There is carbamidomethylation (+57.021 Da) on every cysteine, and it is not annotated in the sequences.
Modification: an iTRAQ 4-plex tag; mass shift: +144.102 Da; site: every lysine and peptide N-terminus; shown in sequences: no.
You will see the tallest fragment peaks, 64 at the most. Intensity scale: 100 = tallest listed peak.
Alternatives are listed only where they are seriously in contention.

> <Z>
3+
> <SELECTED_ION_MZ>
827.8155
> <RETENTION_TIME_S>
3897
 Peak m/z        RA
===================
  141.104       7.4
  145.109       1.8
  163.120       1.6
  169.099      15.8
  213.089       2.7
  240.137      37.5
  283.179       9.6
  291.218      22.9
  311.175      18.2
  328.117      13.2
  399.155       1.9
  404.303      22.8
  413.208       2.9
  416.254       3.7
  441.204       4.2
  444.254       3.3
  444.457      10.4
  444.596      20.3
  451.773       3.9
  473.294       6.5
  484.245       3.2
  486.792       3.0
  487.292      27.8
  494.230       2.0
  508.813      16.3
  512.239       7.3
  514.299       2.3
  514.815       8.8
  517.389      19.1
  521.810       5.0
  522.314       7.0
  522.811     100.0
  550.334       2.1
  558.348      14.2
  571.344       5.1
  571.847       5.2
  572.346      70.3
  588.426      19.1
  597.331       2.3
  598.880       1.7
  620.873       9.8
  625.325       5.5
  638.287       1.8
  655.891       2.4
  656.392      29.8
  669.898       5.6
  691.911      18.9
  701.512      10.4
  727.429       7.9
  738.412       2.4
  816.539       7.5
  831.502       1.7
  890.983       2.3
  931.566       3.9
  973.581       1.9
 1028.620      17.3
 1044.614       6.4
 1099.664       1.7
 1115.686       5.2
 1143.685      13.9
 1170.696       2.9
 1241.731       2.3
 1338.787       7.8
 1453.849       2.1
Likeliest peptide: KREEAAAVPAAAPDDLALLK
Certainty: almost certain, 99%
PTMs: only the fixed ones | Calculated monoisotopic mass: 2480.4328 Da | Bonds covered: 16 of 19 | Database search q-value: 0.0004 | Source protein: Protein LYRIC (MTDH, Q86UE4) | Position in protein: 88-107 | Species: Homo sapiens | Measured neutral mass: 2480.425 Da | Stretches of unproven order: K1-E4
Peak identities: {"y(1)": 291.218, "y(2)": 404.303, "y(3)": 517.389, "y(4)": 588.426, "y(5)": 701.512, "y(6)": 816.539, "y(7)": 931.566, "y(8)": 1028.620, "y(8)^2": 514.815, "y(9)": 1099.664, "y(9)^2": 550.334, "y(10)": 1170.696, "y(11)": 1241.731, "y(12)": 1338.787, "y(12)^2": 669.898, "b(4)": 831.502, "b(4)^2": 416.254, "b(5)^2": 451.773, "b(6)": 973.581, "b(6)^2": 487.292, "b(7)": 1044.614, "b(7)^2": 522.811, "b(8)": 1143.685, "b(8)^2": 572.346, "b(9)^2": 620.873, "b(10)^2": 656.392, "b(11)^2": 691.911, "b(12)": 1453.849, "b(12)^2": 727.429, "b(15)^2": 890.983, "b(7)-NH3^2": 514.299, "a(8)": 1115.686, "internal-PA-CO": 141.104, "internal-PA": 169.099, "internal-PD": 213.089, "internal-PAA": 240.137, "internal-PAAA": 311.175, "internal-PDD": 328.117, "internal-APDD": 399.155, "internal-PDDL": 441.204, "internal-PDDLA": 512.239, "internal-PDDLAL": 625.325, "cleaved tag": 145.109}

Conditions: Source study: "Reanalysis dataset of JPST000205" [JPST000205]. Origin (species): Homo sapiens. Sample details: strain: HCT116; material: cells; health: colorectal cancer; itraq mix: metastatic clone (116, 117) vs non-metastatic parent clone (114, 115). enzyme=trypsin. The instrument was LTQ Orbitrap Velos.